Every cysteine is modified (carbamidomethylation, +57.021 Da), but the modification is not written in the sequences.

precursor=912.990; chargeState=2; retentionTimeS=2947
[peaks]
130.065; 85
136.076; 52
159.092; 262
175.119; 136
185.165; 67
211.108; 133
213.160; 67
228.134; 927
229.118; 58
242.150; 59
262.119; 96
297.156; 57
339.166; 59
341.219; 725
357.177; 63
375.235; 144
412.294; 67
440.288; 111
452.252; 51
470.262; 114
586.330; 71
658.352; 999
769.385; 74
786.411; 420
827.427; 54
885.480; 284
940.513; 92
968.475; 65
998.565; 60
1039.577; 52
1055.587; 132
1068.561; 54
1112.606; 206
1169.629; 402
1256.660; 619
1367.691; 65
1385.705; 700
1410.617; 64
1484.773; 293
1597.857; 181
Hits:
- VQLVESGEGLVQPGGSLR 0.98
Formula: C78H133N23O27
Calculated monoisotopic mass: 1823.9741 Da
From protein: Immunoglobulin heavy variable 3-64 (IGHV3-64, A0A075B6Q5)
Protein's organism: Homo sapiens
Precursor neutral mass: 1823.965 Da
Peaks accounted for:
m/z 175.119: y1+
m/z 185.165: internal LV-CO
m/z 211.108: b2-NH3+
m/z 213.160: internal LV
m/z 228.134: b2+
m/z 229.118: internal VE
m/z 242.150: internal QL
m/z 341.219: b3+
m/z 357.177: internal GEGL
m/z 375.235: y3+
m/z 412.294: a4+
m/z 440.288: b4+
m/z 470.262: internal QLVE
m/z 586.330: y6+
m/z 1112.606: y11+
m/z 1169.629: y12+
m/z 1256.660: y13+
m/z 1367.691: y14-H2O+
m/z 1385.705: y14+
m/z 1484.773: y15+
m/z 1597.857: y16+

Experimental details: Organism: Homo sapiens. The sample: material: serum antibodies; extract: desmoglein affinity column unbound fraction; method: LC-MS/MS, Q Exactive Plus. Note that fragmentation was by HCD.